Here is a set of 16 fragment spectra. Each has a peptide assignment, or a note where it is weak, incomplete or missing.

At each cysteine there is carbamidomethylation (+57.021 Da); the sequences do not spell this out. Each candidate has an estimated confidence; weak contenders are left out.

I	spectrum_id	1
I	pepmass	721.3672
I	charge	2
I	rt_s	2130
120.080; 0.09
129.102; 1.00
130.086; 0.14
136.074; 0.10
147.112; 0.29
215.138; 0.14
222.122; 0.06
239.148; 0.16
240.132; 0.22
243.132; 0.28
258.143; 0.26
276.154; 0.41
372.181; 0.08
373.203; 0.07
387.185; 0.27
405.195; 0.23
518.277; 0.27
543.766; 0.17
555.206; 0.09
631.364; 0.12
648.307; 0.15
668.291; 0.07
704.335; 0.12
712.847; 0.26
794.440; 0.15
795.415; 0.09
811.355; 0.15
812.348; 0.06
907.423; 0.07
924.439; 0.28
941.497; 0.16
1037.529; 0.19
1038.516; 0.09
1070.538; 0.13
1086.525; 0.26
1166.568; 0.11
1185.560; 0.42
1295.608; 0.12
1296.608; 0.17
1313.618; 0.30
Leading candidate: KQDEFYIIEEK (prob. 99%)
Bonds covered: 9 of 10 | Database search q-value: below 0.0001
Assignments: 129.102 = y1-H2O | 1185.560 = y9 | 276.154 = y2 | 1313.618 = y10 | 147.112 = y1 | 924.439 = b7 | 243.132 = int(IE) | 518.277 = y4 | 387.185 = y3-H2O | 258.143 = y2-H2O | 712.847 = parent-NH3²⁺ | 405.195 = y3 | 240.132 = b2-NH3 | 1037.529 = b8 | 1296.608 = y10-NH3 | 941.497 = y7 | 239.148 = b2-H2O | 811.355 = b6 | 130.086 = y1-NH3 | 215.138 = int(IE-CO) | 1070.538 = y8 | 631.364 = y5 | 1295.608 = b10 | 1166.568 = b9 | 136.074 = imm(Y) | 555.206 = int(DEFY) | 120.080 = imm(F) | 372.181 = b3 | 907.423 = b7-NH3

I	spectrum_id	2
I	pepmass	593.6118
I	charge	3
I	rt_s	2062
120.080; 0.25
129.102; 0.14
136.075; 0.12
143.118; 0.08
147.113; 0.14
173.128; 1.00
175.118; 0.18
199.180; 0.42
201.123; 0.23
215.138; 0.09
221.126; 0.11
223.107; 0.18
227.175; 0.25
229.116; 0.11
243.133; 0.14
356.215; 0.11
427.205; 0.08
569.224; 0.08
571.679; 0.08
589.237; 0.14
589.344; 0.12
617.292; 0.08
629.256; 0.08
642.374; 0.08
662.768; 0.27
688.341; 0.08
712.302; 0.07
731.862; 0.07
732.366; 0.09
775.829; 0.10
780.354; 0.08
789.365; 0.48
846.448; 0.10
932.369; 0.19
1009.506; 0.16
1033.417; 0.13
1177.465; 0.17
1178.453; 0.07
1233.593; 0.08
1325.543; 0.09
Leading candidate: ILEVFGSTSSESDHDR (prob. 99%)
Bonds covered: 9 of 15 | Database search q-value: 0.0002 | Species: Caenorhabditis elegans
Assignments: 199.180 = a2 | 662.768 = y12²⁺ | 120.080 = imm(F) | 227.175 = b2 | 932.369 = y8 | 175.118 = y1 | 1177.465 = y11 | 589.237 = y11²⁺ | 1033.417 = y9 | 356.215 = b3 | 427.205 = y3 | 629.256 = y5 | 712.302 = y13²⁺

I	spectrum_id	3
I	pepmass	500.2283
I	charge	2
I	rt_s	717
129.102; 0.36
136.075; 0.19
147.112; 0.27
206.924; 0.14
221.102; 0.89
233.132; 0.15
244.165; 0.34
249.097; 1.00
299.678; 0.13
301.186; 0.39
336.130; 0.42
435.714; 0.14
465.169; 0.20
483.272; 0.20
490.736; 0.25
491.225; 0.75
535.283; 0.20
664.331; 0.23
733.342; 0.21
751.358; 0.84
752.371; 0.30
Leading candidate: [-17.0265]-QHSEYAGPK (prob. 99%)
Bonds covered: 6 of 8 | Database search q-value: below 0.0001 | Species: Caenorhabditis elegans
Assignments: 249.097 = b2 | 221.102 = a2 | 751.358 = y7 | 491.225 = parent-H2O²⁺ | 336.130 = b3 | 301.186 = y3 | 129.102 = y1-H2O | 244.165 = y2 | 147.112 = y1 | 664.331 = y6 | 733.342 = y7-H2O | 535.283 = y5 | 465.169 = b4 | 136.075 = imm(Y)

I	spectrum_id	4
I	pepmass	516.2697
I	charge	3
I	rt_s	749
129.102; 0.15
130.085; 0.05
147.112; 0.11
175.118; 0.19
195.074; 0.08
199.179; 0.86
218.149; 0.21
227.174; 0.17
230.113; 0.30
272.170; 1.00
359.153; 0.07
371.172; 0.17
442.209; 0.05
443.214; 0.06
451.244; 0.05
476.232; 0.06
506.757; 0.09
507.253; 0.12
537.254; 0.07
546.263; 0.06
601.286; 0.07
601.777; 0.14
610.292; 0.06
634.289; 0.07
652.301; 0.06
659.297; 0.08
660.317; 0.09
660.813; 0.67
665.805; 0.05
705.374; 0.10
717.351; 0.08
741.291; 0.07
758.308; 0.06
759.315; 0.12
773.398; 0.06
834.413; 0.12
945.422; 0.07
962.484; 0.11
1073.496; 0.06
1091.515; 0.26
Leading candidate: LITQEQETKEEAK (prob. 99%)
Bonds covered: 10 of 12 | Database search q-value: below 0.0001 | Species: Caenorhabditis elegans
Assignments: 199.179 = a2 | 660.813 = y11²⁺ | 230.113 = int(TQ) | 1091.515 = y9 | 218.149 = y2 | 227.174 = b2 | 129.102 = y1-H2O | 601.777 = y10-NH3²⁺ | 834.413 = y7 | 147.112 = y1 | 962.484 = y8 | 705.374 = y6 | 717.351 = y12²⁺ | 537.254 = y9-H2O²⁺ | 359.153 = int(TQE) | 601.286 = y10-H2O²⁺ | 546.263 = y9²⁺ | 1073.496 = y9-H2O | 610.292 = y10²⁺ | 476.232 = y4 | 652.301 = y11-NH3²⁺ | 130.085 = y1-NH3

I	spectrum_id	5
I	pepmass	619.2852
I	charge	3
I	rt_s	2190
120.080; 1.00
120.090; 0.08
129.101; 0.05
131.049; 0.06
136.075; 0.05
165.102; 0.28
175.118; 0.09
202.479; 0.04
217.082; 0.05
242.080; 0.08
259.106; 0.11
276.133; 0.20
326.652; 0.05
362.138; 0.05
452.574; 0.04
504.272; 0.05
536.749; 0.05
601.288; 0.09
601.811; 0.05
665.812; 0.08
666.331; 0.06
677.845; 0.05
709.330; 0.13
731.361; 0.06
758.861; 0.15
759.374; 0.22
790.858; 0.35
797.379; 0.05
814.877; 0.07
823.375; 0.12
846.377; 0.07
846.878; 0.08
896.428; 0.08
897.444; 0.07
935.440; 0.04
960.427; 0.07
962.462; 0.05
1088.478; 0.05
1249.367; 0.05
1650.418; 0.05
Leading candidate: FQYSELQHCEVM[+15.9949]LR (prob. 99%)
Bonds covered: 8 of 13 | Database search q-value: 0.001 | Species: Caenorhabditis elegans
Assignments: 120.080 = imm(F) | 790.858 = y12²⁺ | 759.374 = y6-CH4SO | 276.133 = b2 | 758.861 = y12-CH4SO²⁺ | 709.330 = y11²⁺ | 823.375 = y6 | 259.106 = b2-NH3 | 175.118 = y1 | 601.288 = y9²⁺ | 846.878 = y13-NH3²⁺ 13C | 665.812 = y10²⁺ | 960.427 = y7 | 846.377 = y13-NH3²⁺ | 1088.478 = y8 | 217.082 = int(SE) | 136.075 = imm(Y)

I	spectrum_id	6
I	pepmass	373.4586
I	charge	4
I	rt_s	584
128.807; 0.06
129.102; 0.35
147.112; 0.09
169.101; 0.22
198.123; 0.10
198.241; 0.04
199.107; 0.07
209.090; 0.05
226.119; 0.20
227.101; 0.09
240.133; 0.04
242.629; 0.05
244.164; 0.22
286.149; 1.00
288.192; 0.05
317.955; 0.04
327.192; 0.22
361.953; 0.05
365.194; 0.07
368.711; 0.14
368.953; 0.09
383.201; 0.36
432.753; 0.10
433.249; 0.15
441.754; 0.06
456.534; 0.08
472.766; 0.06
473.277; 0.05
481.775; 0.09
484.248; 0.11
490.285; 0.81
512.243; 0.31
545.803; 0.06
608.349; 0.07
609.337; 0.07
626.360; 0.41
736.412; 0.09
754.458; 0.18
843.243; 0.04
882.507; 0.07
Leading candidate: REPEPQKPREPK (prob. 99%)
Bonds covered: 8 of 11 | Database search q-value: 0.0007 | Species: Caenorhabditis elegans
Assignments: 286.149 = b2 | 490.285 = y8²⁺ | 626.360 = y5 | 383.201 = b3 | 129.102 = y1-H2O | 512.243 = b4 | 244.164 = y2 | 327.192 = y8³⁺ | 226.119 = int(PQ) | 754.458 = y6 | 433.249 = y7-NH3²⁺ | 484.248 = a4 | 432.753 = y7-H2O²⁺ | 198.123 = int(PQ-CO) | 481.775 = y8-NH3²⁺ | 147.112 = y1 | 227.101 = int(EP) | 368.953 = parent-H2O⁴⁺ | 199.107 = int(EP-CO) | 608.349 = y5-H2O | 882.507 = y7 | 609.337 = y5-NH3 | 365.194 = b3-H2O | 545.803 = y9-H2O²⁺ | 441.754 = y7²⁺ | 209.090 = int(EP-H2O)

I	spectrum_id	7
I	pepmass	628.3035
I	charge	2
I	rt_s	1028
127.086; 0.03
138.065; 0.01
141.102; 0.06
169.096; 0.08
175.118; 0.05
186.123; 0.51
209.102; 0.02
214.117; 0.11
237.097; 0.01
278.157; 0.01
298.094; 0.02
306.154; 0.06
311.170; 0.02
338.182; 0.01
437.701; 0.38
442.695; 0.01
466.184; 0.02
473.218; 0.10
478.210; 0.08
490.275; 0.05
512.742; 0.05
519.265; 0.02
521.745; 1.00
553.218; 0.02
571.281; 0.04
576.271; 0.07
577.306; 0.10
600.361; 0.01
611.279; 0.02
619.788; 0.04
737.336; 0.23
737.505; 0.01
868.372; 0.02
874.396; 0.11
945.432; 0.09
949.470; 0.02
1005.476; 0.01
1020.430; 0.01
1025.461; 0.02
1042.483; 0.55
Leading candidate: NVPAHCSPAFR (prob. 99%)
Bonds covered: 8 of 10 | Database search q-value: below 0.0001 | Species: Caenorhabditis elegans
Assignments: 521.745 = y9²⁺ | 1042.483 = y9 | 186.123 = a2 | 437.701 = y7²⁺ | 737.336 = y6 | 214.117 = b2 | 874.396 = y7 | 577.306 = y5 | 473.218 = y8²⁺ | 945.432 = y8 | 169.096 = int(PA) | 141.102 = int(PA-CO) | 306.154 = int(PAH) | 490.275 = y4 | 512.742 = y9-H2O²⁺ | 175.118 = y1 | 571.281 = y10²⁺ | 619.788 = parent-NH3²⁺ | 209.102 = int(AH) | 1025.461 = y9-NH3 | 553.218 = int(PAHCS) | 298.094 = int(HC) | 311.170 = b3 | 519.265 = b5 | 466.184 = int(PAHC)

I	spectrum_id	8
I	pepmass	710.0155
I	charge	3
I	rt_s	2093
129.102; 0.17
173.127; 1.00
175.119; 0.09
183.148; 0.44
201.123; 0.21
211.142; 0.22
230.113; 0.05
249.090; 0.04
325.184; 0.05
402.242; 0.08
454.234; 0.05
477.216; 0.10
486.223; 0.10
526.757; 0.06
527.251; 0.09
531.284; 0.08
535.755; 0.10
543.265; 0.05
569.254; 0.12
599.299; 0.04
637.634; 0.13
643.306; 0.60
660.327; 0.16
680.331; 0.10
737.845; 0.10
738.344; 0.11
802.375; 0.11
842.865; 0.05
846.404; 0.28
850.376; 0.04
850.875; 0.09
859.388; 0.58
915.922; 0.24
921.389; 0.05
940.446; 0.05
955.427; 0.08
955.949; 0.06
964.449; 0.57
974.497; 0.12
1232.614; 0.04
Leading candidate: TVPLNEDEQQKWEELNR (prob. 99%)
Bonds covered: 11 of 16 | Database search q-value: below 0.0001 | Species: Caenorhabditis elegans
Assignments: 173.127 = a2 | 643.306 = y5-NH3 | 859.388 = y13²⁺ | 964.449 = y15²⁺ | 183.148 = int(PL-CO) | 846.404 = y6 | 915.922 = y14²⁺ | 211.142 = int(PL) | 201.123 = b2 | 660.327 = y5 | 974.497 = y7 | 569.254 = int(PLNED) | 738.344 = y11²⁺ 13C | 737.845 = y11²⁺ | 680.331 = y10²⁺ | 850.875 = y13-NH3²⁺ | 175.119 = y1 | 531.284 = y4 | 402.242 = y3 | 955.949 = y15-NH3²⁺ | 325.184 = int(PLN) | 543.265 = y8-NH3²⁺ | 850.376 = y13-H2O²⁺

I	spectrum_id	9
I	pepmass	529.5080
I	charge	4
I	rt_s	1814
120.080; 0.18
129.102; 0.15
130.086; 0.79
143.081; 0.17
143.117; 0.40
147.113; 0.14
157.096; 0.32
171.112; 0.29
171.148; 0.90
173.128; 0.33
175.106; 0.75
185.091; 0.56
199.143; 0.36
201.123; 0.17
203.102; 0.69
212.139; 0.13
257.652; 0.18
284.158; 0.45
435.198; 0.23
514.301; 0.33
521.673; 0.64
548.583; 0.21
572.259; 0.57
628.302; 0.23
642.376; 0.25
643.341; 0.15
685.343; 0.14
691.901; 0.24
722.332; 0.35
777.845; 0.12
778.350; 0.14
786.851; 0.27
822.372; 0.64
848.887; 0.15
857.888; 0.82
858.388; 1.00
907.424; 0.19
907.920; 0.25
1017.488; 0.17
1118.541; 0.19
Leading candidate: TTVVAAEGMHTGQFIHCGAK (prob. 99%)
Bonds covered: 13 of 19 | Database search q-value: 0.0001 | Species: Caenorhabditis elegans
Assignments: 858.388 = y16²⁺ 13C | 171.148 = int(VV-CO) | 857.888 = y16²⁺ | 130.086 = y1-NH3 | 175.106 = a2 | 203.102 = b2 | 822.372 = y15²⁺ | 572.259 = y5 | 185.091 = b2-H2O | 284.158 = b3-H2O | 143.117 = int(VA-CO) | 199.143 = int(VV) | 722.332 = y13²⁺ | 171.112 = int(VA) | 786.851 = y14²⁺ | 907.920 = y17²⁺ 13C | 628.302 = y11²⁺ | 435.198 = y4 | 548.583 = y15³⁺ | 1118.541 = y10 | 907.424 = y17²⁺ | 120.080 = imm(F) | 143.081 = int(AA) | 1017.488 = y9 | 201.123 = y2-NH3 | 848.887 = y16-H2O²⁺ | 129.102 = y1-H2O | 685.343 = y6 | 778.350 = y14-H2O²⁺ 13C | 147.113 = y1 | 777.845 = y14-H2O²⁺

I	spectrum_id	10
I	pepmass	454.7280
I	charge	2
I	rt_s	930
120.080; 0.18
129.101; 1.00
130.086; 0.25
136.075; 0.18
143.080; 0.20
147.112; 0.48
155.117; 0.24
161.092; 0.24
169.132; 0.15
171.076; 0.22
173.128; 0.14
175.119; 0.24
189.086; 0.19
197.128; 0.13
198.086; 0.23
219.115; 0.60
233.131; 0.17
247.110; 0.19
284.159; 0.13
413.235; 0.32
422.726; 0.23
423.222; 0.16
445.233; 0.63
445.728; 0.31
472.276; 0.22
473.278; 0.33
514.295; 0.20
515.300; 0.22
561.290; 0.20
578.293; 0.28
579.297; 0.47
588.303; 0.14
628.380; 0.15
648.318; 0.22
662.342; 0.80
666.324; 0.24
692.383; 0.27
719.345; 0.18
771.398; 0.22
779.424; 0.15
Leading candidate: M[+15.9949]VTLEGSR (prob. 65%)
Assignments: 662.342 = y6 | 219.115 = a2 | 445.728 = parent-H2O²⁺ | 175.119 = y1 | 561.290 = y5 | 247.110 = b2 | 284.159 = b3-CH4SO

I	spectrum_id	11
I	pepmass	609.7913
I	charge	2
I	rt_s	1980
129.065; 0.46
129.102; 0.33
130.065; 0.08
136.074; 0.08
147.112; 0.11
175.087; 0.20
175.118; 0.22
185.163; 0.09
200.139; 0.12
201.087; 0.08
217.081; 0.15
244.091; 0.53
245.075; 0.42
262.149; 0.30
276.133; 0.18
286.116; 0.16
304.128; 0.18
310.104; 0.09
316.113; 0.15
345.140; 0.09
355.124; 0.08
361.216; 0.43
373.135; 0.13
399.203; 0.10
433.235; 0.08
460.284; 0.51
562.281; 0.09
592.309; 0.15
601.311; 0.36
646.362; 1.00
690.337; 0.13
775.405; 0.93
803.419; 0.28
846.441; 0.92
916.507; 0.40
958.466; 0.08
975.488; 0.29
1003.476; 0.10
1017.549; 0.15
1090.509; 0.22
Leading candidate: GADEAEWVVSR (prob. 99%)
Bonds covered: 9 of 10 | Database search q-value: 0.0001
Assignments: 646.362 = y5 | 775.405 = y6 | 846.441 = y7 | 244.091 = b3 | 460.284 = y4 | 129.065 = b2 | 361.216 = y3 | 245.075 = int(DE) | 262.149 = y2 | 975.488 = y8 | 175.118 = y1 | 1090.509 = y9 | 316.113 = int(ADE) | 217.081 = int(DE-CO) | 373.135 = b4 | 345.140 = a4 | 201.087 = int(EA) | 355.124 = b4-H2O

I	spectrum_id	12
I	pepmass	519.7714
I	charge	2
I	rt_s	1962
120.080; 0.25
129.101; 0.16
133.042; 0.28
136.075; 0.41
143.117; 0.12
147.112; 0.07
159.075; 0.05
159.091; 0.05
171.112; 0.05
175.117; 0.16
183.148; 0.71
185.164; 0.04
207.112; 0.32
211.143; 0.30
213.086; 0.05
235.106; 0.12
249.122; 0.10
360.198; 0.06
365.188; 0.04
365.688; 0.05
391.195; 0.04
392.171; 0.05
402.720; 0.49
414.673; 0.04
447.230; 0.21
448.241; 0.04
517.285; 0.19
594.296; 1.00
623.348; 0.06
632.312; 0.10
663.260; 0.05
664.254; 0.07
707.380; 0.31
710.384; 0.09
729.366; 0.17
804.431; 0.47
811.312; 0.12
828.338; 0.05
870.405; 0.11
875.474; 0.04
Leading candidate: YAPIFSANR (prob. 99%)
Bonds covered: 7 of 8 | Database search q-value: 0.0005 | Species: Caenorhabditis elegans
Assignments: 594.296 = y5 | 183.148 = int(PI-CO) | 402.720 = y7²⁺ | 804.431 = y7 | 136.075 = imm(Y) | 207.112 = a2 | 707.380 = y6 | 211.143 = int(PI) | 120.080 = imm(F) | 447.230 = y4 | 175.117 = y1 | 235.106 = b2 | 360.198 = y3 | 159.075 = int(SA) | 875.474 = y8

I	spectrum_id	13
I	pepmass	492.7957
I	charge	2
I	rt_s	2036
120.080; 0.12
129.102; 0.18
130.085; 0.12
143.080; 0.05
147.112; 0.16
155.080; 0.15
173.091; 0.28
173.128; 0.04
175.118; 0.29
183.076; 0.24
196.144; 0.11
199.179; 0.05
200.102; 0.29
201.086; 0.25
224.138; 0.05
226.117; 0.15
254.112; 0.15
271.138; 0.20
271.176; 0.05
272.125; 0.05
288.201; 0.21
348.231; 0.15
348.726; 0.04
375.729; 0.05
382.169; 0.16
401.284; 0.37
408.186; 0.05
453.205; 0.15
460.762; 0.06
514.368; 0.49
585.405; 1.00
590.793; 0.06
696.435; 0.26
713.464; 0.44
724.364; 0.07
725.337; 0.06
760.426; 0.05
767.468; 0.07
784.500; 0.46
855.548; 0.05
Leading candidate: EAAQALLIR (prob. 99%)
Bonds covered: 7 of 8 | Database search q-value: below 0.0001 | Species: Caenorhabditis elegans
Assignments: 585.405 = y5 | 514.368 = y4 | 784.500 = y7 | 713.464 = y6 | 401.284 = y3 | 200.102 = int(AQ) | 175.118 = y1 | 173.091 = a2 | 696.435 = y6-NH3 | 201.086 = b2 | 183.076 = b2-H2O | 288.201 = y2 | 271.138 = int(AAQ) | 382.169 = b4-H2O | 254.112 = b3-H2O | 453.205 = b5-H2O | 767.468 = y7-NH3 | 143.080 = int(AA) | 271.176 = y2-NH3 | 272.125 = b3

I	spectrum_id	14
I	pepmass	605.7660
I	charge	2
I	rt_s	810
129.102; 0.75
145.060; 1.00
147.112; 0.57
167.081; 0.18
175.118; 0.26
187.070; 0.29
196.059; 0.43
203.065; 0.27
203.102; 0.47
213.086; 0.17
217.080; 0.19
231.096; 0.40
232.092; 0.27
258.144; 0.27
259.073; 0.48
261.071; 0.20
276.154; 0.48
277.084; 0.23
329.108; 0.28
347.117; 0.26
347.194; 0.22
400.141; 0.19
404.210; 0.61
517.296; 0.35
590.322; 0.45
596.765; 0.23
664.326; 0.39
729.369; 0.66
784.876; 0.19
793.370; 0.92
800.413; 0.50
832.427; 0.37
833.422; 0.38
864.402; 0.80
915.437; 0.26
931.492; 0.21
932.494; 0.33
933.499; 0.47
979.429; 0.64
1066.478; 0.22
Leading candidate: SGSDAEM[+15.9949]LGAEK (prob. 99%)
Bonds covered: 10 of 11 | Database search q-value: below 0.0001 | Species: Caenorhabditis elegans
Assignments: 145.060 = b2 | 793.370 = y7 | 864.402 = y8 | 129.102 = y1-H2O | 729.369 = y7-CH4SO | 979.429 = y9 | 404.210 = y4 | 147.112 = y1 | 800.413 = y8-CH4SO | 259.073 = int(EM[+15.9949]-H2O) | 276.154 = y2 | 664.326 = y6 | 517.296 = y5 | 187.070 = int(DA) | 329.108 = b4-H2O | 258.144 = y2-H2O | 203.065 = int(SD) | 232.092 = b3 | 347.117 = b4 | 915.437 = y9-CH4SO | 277.084 = int(EM[+15.9949]) | 596.765 = parent-H2O²⁺ | 1066.478 = y10 | 347.194 = y3 | 400.141 = b5-H2O

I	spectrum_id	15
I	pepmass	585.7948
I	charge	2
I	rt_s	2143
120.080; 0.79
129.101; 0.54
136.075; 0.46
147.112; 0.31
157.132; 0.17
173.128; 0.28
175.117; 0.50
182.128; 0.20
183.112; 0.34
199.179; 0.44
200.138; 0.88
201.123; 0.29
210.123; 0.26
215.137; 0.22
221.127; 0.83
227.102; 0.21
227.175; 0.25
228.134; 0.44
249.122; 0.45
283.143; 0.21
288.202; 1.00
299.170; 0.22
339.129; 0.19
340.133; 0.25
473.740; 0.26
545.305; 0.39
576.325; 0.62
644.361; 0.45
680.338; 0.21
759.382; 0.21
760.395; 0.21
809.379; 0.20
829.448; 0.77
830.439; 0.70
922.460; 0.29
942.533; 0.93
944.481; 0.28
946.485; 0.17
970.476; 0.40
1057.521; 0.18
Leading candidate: TFLETGFNNK (prob. 90%)
Bonds covered: 4 of 9 | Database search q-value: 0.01 | Species: Caenorhabditis elegans
Assignments: 221.127 = a2 | 120.080 = imm(F) | 129.101 = y1-H2O | 249.122 = b2 | 147.112 = y1 | 922.460 = y8 | 680.338 = y6 | 809.379 = y7

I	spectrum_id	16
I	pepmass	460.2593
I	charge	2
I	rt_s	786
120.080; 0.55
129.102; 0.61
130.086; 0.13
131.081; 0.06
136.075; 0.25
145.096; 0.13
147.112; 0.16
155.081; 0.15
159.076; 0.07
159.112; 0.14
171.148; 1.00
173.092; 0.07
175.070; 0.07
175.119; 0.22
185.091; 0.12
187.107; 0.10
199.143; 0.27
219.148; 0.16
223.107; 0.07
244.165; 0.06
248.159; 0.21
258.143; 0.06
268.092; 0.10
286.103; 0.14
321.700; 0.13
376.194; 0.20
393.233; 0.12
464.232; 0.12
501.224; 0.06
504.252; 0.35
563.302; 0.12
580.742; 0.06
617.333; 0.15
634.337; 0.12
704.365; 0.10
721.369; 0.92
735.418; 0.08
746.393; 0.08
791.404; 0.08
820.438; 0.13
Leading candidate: VVSAVTDTK (prob. 99%)
Bonds covered: 7 of 8 | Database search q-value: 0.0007 | Species: Caenorhabditis elegans
Assignments: 171.148 = a2 | 721.369 = y7 | 129.102 = y1-H2O | 199.143 = b2 | 248.159 = y2 | 147.112 = y1 | 159.112 = int(VS-CO) | 820.438 = y8 | 130.086 = y1-NH3 | 464.232 = y4 | 563.302 = y5 | 634.337 = y6 | 187.107 = int(VS) | 159.076 = int(SA) | 258.143 = int(VSA) | 131.081 = int(SA-CO)

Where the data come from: The sample is from Caenorhabditis elegans. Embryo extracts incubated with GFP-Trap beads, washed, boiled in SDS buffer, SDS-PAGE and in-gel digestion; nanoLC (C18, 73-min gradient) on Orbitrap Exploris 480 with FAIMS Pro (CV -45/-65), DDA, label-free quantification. Conditions of this sample: material: embryos; treatment: heat stress (26 °C); extract: GFP-Trap immunoprecipitation. The digestion used trypsin. MS instrument: Orbitrap Exploris 480 | fragmentation: HCD.